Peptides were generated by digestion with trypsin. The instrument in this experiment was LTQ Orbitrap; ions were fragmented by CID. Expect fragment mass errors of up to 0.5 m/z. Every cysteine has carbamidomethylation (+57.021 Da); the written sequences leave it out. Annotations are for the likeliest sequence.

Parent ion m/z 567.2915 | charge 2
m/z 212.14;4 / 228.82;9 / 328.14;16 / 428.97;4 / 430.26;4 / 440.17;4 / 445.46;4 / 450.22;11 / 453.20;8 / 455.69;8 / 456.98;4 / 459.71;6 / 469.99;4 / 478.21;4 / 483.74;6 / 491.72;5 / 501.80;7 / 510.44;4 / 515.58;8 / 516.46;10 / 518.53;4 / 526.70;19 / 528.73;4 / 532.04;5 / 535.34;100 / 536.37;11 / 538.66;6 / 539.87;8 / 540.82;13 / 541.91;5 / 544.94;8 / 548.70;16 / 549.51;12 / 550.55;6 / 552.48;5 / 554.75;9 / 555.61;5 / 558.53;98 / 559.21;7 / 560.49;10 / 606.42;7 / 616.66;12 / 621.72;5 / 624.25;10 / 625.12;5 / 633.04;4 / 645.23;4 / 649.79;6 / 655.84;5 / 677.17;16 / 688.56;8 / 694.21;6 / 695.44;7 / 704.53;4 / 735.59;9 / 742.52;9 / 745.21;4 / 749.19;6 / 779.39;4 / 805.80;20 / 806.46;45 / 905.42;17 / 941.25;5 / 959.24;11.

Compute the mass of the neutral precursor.
Result 1132.568 Da; calc: (m/z − 1.00728) × 2.

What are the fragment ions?
m/z 558.53: precursor-H2O++
m/z 806.46: y6
m/z 905.42: y7
m/z 328.14: b3
m/z 677.17: y5
m/z 450.22: y3
m/z 959.24: b8
m/z 228.82: b2
m/z 453.20: y7++
m/z 212.14: b2-NH3
m/z 440.17: b4-NH3

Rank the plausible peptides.
NNVEQVM(ox)KR
ID confidence: high
Next best: nothing close